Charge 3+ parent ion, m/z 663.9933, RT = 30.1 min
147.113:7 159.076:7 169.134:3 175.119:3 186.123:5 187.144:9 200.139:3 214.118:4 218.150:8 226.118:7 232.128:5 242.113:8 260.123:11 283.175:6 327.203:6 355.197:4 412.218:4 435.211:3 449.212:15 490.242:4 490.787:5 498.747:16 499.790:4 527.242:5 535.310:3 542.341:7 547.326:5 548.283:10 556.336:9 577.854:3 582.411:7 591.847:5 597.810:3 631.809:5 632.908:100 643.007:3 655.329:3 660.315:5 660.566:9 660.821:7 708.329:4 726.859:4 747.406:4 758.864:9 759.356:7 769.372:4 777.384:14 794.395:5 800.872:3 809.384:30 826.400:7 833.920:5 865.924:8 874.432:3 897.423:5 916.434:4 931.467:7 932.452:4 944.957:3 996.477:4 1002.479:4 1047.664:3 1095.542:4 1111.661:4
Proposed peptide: TGTITTFEHAHNMRVM[+15.9949]K
Confidence: low
Also possible: TGTITTFEHAHNM[+15.9949]RVMK - very low
Same sequence; the site is what is uncertain.
Assignments for the first candidate:
147.113 7 y1
159.076 7 b2
169.134 3 none
175.119 3 none
186.123 5 none
187.144 9 none
200.139 3 none
214.118 4 none
218.150 8 none
226.118 7 none
232.128 5 a3
242.113 8 b3-H2O
260.123 11 b3
283.175 6 none
327.203 6 none
355.197 4 b4-H2O
412.218 4 none
435.211 3 none
449.212 15 none
490.242 4 none
490.787 5 none
498.747 16 none
499.790 4 none
527.242 5 none
535.310 3 none
542.341 7 none
547.326 5 none
548.283 10 none
556.336 9 none
577.854 3 none
582.411 7 none
591.847 5 none
597.810 3 none
631.809 5 none
632.908 100 none
643.007 3 none
655.329 3 none
660.315 5 none
660.566 9 none
660.821 7 none
708.329 4 y11^2
726.859 4 y12-CH4SO^2
747.406 4 none
758.864 9 y12^2
759.356 7 none
769.372 4 none
777.384 14 y6-NH3
794.395 5 y6
800.872 3 y13-NH3^2
809.384 30 y13^2
826.400 7 none
833.920 5 y14-CH4SO^2
865.924 8 y14^2
874.432 3 none
897.423 5 none
916.434 4 y15^2
931.467 7 y7
932.452 4 none
944.957 3 y16^2
996.477 4 none
1002.479 4 y8
1047.664 3 none
1095.542 4 none
1111.661 4 none

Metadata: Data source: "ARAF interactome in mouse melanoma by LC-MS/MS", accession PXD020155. Organism of origin: Mus musculus. The digest was prepared with trypsin. Setup: Q Exactive HF-X, HCD.